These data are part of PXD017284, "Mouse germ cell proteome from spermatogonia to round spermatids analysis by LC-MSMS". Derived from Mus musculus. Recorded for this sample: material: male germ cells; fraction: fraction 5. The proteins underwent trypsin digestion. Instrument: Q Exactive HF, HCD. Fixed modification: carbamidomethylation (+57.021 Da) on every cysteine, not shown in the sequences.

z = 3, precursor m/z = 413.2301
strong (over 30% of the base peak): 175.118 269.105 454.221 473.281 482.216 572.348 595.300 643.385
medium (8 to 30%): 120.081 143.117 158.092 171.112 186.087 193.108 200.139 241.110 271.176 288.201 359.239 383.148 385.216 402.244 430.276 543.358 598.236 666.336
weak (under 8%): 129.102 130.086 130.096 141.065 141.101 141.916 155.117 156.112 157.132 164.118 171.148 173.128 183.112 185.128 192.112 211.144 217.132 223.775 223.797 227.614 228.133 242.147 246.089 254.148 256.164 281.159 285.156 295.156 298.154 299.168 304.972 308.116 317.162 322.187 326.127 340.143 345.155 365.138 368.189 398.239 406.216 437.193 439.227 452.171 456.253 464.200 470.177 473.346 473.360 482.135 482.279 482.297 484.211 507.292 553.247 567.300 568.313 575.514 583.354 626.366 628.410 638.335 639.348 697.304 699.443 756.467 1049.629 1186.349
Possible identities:
#1 HMGGVLAVANIR | 0.99
Calculated mass: 1236.6761 Da
Precursor error: -6.2 ppm
Explained intensity: 76%
Bond coverage: 10 of 11
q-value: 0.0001
Taxon: Mus musculus
Measured neutral mass: 1236.668 Da
Order not fixed by the main ion series: H1-M2
What each peak is:
int. AV-28 143.117
int. LA-28 157.132
y1-17 158.092
int. AV 171.112
y1 175.118
int. LA 185.128
int. AN 186.087
int. NI-28 200.139
int. NI 228.133
a2 241.110
int. AVA 242.147
int. MGG 246.089
b2 269.105
y2-17 271.176
int. VAN 285.156
y2 288.201
b6^2 298.154
int. ANI 299.168
b3-18 308.116
b3 326.127
int. MGGV 345.155
b4-18 365.138
b4 383.148
y3-17 385.216
int. VANI 398.239
y3 402.244
a5 454.221
y4-17 456.253
b5-18 464.200
y4 473.281
b5 482.216
y5 572.348
b6 595.300
y6 643.385
b7 666.336
y7 756.467